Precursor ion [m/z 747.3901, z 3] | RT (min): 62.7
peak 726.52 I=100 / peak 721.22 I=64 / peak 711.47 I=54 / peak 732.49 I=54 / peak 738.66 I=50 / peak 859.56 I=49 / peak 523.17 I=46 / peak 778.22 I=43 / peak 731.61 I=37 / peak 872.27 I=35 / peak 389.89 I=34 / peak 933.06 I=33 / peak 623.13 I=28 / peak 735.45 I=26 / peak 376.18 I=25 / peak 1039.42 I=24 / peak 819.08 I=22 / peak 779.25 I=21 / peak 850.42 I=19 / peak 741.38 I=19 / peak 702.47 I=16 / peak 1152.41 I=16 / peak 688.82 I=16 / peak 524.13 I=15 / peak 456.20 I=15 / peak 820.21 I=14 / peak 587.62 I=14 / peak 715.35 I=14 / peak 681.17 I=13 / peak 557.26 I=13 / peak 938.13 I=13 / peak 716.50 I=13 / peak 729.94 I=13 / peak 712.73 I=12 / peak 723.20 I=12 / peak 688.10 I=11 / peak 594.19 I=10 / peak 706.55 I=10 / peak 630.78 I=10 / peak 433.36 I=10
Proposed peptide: TPLQHELPAWSDSPSAFK(+229.16)
Certainty: 99%
Modifications: a TMT 6/10/11-plex tag on K18; Formula: C100[13C]4H155N24[15N]O30; Calculated mass: 2239.1476 Da; Precursor error: +0.4 ppm; Matched intensity: 48%; Protein: 5'-nucleotidase domain-containing protein 3 (Nt5dc3, Q3UHB1)
Marked peaks:
376.18 y1
389.89 y5++
433.36 y6++
523.17 y2
524.13 y2 13C
587.62 b10++
594.19 y3
630.78 b11++
681.17 y4
688.10 b12++ or b6-H2O
711.47 y11++
731.61 b13++
741.38 prec-H2O+++
778.22 y5
779.25 y5 13C
819.08 b7
820.21 b7 13C
850.42 b16-H2O++
859.56 b16++
933.06 b17++

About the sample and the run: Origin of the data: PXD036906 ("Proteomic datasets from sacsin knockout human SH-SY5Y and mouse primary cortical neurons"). Sample origin: Mus musculus. The digest was prepared with trypsin. Precursors were fragmented using CID. Fragments were measured at unit resolution, so match them within 0.5 m/z.